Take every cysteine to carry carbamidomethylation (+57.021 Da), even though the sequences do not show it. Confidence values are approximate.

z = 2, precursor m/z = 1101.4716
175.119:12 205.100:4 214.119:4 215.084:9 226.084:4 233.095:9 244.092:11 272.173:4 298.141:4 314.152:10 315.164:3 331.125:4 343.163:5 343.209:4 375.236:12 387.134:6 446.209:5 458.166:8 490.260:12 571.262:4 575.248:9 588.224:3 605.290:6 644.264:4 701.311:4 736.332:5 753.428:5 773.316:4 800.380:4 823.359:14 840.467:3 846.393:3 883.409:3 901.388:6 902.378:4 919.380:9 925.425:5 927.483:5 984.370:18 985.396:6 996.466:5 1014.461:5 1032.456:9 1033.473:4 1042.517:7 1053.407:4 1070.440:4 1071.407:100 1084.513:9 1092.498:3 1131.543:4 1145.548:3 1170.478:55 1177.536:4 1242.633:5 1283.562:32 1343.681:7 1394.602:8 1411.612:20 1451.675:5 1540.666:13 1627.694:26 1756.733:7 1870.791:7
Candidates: unassigned
Observed mass: 2200.929 Da

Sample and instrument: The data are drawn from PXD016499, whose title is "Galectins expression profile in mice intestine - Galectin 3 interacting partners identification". Organism: Mus musculus. The digesting enzyme was trypsin. The fragmentation method was HCD.